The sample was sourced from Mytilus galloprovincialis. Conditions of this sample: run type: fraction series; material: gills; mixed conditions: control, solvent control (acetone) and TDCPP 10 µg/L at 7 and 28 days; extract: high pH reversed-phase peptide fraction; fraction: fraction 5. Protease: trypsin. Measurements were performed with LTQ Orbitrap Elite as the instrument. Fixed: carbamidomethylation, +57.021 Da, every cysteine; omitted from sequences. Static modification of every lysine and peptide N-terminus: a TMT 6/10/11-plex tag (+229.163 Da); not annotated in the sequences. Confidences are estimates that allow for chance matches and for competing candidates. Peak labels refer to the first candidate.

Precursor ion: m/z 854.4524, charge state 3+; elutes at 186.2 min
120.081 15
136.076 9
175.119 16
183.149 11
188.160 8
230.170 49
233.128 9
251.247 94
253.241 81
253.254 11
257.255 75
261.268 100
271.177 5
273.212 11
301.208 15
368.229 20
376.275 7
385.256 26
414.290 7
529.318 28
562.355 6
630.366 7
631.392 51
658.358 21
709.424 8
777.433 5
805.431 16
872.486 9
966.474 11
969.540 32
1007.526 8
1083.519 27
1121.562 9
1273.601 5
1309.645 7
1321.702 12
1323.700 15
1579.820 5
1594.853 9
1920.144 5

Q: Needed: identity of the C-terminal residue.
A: Residue: arginine (R).

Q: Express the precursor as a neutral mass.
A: Evaluating 3 × (m/z − 1.00728) gives 2560.335 Da.

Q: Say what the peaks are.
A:
| m/z | ion |
|---|---|
| 175.119 | y1 |
| 385.256 | y3 |
| 631.392 | y5 |
| 1007.526 | y8 |
| 1121.562 | y9 |
| 301.208 | b1 |
| 414.290 | b2 |
| 529.318 | b3 |
| 658.358 | b4 |
| 805.431 | b5 |
| 1083.519 | b7 |
| 271.177 | y2-NH3 |
| 368.229 | y3-NH3 |
| 273.212 | a1 |
| 630.366 | a4 |
| 777.433 | a5 |
| 120.081 | imm(F) |
| 136.076 | imm(Y) |
| 230.170 | whole tag |

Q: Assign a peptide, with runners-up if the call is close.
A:
1. ALDEFYDKNFNDFVPLR (confidence 0.99)

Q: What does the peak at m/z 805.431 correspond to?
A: The ion b5 accounts for m/z 805.431: the first 5 residues (ALDEF), charge 1+.